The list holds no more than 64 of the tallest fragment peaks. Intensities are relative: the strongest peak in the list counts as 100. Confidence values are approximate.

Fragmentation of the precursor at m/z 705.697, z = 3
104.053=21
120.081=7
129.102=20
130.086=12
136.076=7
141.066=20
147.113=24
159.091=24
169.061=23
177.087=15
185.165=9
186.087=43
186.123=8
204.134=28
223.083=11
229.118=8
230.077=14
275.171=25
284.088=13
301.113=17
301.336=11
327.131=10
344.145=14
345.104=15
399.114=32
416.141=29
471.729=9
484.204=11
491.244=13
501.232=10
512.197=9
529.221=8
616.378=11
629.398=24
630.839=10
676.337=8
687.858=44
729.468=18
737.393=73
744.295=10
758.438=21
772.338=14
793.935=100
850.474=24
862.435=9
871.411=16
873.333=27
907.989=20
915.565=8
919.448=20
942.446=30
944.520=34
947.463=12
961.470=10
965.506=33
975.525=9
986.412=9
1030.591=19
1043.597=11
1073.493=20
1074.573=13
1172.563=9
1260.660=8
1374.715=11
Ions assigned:
mz,ion
147.11,y1 +K
204.13,y2 +G
275.17,y3 +A
491.24,y5 +SE
975.53,y9
1260.66,y11 +WV
630.84,y11++
1374.72,y12 +N
687.86,y12++
737.39,y13++ +V
793.94,y14++ +I
850.47,y15++ +I
907.99,y16++ +D
965.51,y17++ +D
186.09,b2 +AN
301.11,b3 +D
416.14,b4 +D
529.22,b5 +I
129.10,y1-H2O
130.09,y1-NH3
186.12,y2-H2O
169.06,b2-NH3
284.09,b3-NH3
399.11,b4-NH3
512.20,b5-NH3
501.23,a5
229.12,internal DI
230.08,internal ND
344.15,internal DDI
345.10,internal NDD
159.09,imm. W
Sequence: ANDDIIVNWVNRTLSEAGK
Confidence in the match: very high, 99%
Next best: n/a
PTMs: none | Elemental formula: C91H147N27O31 | From protein: Plastin-3 (Pls3, Q99K51) | Position in protein: 519-537 | Organism: Mus musculus | Observed mass: 2114.069 Da | Order not fixed by the main ion series: A1-N2, W9-V10, N11-L14, S15-E16

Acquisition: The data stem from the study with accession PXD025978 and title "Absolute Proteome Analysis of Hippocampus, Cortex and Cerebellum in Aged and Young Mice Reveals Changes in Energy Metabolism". Taxonomy: Mus musculus. Sample conditions: strain: C57BL/10J; extract: SDS lysate, MED FASP LysC and trypsin digest. The sample was digested using trypsin. The fragmentation method was HCD, and the measurements were made on Q Exactive HF.